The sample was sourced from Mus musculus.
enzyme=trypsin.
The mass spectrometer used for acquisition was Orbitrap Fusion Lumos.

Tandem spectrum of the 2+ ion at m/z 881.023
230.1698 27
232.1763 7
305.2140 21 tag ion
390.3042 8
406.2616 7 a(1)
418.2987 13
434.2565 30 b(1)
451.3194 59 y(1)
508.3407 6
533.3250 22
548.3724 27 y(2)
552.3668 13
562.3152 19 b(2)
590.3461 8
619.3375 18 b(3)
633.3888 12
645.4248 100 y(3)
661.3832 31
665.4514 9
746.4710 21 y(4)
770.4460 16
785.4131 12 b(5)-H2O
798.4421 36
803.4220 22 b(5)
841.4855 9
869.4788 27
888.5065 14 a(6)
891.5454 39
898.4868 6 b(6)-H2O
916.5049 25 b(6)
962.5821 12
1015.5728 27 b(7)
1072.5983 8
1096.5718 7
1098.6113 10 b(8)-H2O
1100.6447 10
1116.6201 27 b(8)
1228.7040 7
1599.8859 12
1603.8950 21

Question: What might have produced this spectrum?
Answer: {"(tmtpro)-EQGPSIVTPPK(tmtpro)": 0.99}

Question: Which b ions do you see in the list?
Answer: b1, b2, b3, b5, b6, b7 and b8.

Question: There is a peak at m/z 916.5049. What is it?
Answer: That's b(6) at m/z 916.5049, in other words the first 6 residues (EQGPSI), charge 1+.